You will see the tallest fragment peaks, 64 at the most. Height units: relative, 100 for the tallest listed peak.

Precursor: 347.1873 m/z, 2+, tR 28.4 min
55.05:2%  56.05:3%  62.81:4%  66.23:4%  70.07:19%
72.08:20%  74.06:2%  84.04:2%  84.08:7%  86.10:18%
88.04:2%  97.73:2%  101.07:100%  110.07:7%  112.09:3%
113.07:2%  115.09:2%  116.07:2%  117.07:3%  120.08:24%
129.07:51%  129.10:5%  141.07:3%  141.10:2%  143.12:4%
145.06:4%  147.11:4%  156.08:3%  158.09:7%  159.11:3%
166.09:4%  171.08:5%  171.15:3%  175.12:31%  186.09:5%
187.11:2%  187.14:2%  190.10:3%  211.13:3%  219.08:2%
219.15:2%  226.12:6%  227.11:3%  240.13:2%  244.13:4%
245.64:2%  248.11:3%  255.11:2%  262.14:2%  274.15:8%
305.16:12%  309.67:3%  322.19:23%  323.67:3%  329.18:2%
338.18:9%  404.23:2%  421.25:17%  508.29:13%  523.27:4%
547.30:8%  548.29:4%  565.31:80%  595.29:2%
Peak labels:
175.12	y(1)
322.19	y(2)
421.25	y(3)
508.29	y(4)
565.31	y(5)
129.07	b(2)
186.09	b(3)
305.16	y(2)-17
404.23	y(3)-17
245.64	y(4)-18^2
547.30	y(5)-18
548.29	y(5)-17
274.15	y(5)-18^2
309.67	y(6)-18^2
255.11	b(4)-18
101.07	a(2)
158.09	a(3)
338.18	parent-18^2
117.07	int GS-28
145.06	int GS
159.11	int SV-28
187.11	int SV
226.12	int GSV-18
244.13	int GSV
72.08	imm V
112.09	imm R-17
120.08	imm F
Sequence: GAGSVFR (99%)
Modified residues: none | Formula: C30H48N10O9 | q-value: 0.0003 | Protein match: Large ribosomal subunit protein uL2 (Rpl8, P62918) | Protein positions: 11-17 | Measured neutral mass: 692.360 Da

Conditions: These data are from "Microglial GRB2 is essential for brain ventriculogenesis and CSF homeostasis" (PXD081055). Source organism: Mus musculus. The sample: material: whole brain; genotype: wild type (Grb2 fl/fl control). Enzyme: trypsin. Peptides were fragmented with HCD and the spectra were recorded on Q Exactive Plus.